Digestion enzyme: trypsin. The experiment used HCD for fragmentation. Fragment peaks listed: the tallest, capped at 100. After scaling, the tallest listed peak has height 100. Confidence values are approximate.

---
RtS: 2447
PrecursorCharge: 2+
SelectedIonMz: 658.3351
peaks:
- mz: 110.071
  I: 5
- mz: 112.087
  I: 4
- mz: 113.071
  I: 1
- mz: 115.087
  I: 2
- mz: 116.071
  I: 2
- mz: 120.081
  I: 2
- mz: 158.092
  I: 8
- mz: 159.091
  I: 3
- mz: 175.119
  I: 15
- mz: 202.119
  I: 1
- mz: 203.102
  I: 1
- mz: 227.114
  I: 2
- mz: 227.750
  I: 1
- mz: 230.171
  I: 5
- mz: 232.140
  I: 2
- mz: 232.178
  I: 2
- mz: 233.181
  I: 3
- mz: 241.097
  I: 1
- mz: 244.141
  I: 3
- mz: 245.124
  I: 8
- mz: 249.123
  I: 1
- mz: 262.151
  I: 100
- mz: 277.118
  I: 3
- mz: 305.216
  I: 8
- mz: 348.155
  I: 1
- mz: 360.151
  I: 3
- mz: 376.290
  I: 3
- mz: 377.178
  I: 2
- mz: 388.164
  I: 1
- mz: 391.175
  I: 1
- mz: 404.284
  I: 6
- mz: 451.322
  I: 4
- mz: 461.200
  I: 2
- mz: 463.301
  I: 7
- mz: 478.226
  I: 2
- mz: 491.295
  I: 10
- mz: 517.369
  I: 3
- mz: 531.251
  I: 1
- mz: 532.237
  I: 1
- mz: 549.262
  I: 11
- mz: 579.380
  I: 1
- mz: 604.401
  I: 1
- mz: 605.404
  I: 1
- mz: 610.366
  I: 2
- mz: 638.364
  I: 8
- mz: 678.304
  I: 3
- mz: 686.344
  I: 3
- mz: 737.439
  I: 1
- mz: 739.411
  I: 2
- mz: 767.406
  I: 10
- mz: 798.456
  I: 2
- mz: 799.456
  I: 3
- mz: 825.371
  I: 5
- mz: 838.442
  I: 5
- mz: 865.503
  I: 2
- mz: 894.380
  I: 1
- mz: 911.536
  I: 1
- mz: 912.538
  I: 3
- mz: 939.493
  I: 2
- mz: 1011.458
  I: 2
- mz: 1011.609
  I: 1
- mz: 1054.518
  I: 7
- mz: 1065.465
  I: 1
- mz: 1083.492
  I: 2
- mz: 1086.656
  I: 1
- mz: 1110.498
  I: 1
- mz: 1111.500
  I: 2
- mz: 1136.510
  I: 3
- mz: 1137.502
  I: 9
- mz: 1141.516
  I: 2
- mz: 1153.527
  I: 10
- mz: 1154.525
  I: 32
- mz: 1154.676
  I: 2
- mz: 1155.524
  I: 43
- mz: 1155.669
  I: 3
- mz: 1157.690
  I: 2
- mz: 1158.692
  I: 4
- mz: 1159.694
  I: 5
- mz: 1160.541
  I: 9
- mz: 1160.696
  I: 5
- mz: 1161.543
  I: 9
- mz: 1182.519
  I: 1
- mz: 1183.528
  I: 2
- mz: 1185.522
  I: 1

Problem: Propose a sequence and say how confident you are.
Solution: [TMTpro]-WFEATDSR, probability 0.99

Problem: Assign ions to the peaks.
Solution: 262.151: y2, 175.119: y1, 549.262: y5, 491.295: b1, 767.406: b3, 158.092: y1-NH3, 305.216: intact tag, 245.124: y2-NH3, 638.364: b2, 1054.518: b6, 463.301: a1, 825.371: y7, 838.442: b4, 112.087: imm. R-NH3, 678.304: y6, 277.118: internal FE, 244.141: y2-H2O, 360.151: y3-NH3, 159.091: imm. W, 120.081: imm. F, 739.411: a3, 377.178: y3, 478.226: y4, 610.366: a2, 461.200: y4-NH3, 939.493: b5, 348.155: internal FEA, 249.123: internal FE-CO, 531.251: y5-H2O, 532.237: y5-NH3

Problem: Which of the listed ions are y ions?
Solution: y1, y2, y3, y4, y5, y6 and y7.

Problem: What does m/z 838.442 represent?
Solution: You are looking at b4 at m/z 838.442, which corresponds to the first 4 residues (WFEA), charge 1+.

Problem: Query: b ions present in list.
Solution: b1, b2, b3, b4, b5 and b6.